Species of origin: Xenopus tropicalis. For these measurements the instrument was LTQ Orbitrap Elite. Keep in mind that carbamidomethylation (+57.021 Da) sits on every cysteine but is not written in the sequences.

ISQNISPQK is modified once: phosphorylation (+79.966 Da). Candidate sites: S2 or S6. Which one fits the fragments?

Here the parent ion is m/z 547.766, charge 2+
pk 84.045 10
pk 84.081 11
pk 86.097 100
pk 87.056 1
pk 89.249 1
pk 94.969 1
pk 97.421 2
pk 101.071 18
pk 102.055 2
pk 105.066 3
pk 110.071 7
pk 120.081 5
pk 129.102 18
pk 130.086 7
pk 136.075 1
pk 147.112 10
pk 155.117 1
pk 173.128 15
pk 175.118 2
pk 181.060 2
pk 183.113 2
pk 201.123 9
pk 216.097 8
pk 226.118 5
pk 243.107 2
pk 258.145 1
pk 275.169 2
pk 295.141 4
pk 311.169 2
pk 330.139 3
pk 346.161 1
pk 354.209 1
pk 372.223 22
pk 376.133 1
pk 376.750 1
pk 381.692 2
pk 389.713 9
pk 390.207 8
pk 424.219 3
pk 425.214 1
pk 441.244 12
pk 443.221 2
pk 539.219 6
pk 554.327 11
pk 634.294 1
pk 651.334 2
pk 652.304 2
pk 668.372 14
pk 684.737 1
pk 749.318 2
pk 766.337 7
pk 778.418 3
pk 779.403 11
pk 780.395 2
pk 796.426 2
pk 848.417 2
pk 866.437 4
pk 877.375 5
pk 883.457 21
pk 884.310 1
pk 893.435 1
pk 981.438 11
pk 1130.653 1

S6 bears the modification, and the peptide is ISQNIS[Phospho]PQK. S6, not S2, is consistent with b2 at 201.123, y4 at 539.219 and y6 at 766.337.

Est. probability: 99%
Peak annotations: 147.112 y1 | 275.169 y2 | 372.223 y3 | 539.219 y4 | 652.304 y5 | 766.337 y6 | 981.438 y8 | 201.123 b2 | 443.221 b4 | 129.102 y1-H2O | 130.086 y1-NH3 | 258.145 y2-NH3 | 354.209 y3-H2O | 441.244 y4-H3PO4 | 554.327 y5-H3PO4 | 634.294 y5-H2O | 668.372 y6-H3PO4 | 749.318 y6-NH3 | 796.426 y7-H3PO4 | 877.375 y7-NH3 | 883.457 y8-H3PO4 | 183.113 b2-H2O | 311.169 b3-H2O | 425.214 b4-H2O | 173.128 a2 | 216.097 int(SQ) | 226.118 int(PQ) | 243.107 int(QN) | 330.139 int(SQN) | 84.045 imm. Q-NH3 | 84.081 imm. K-NH3 | 86.097 imm. L/I | 87.056 imm. N | 101.071 imm. Q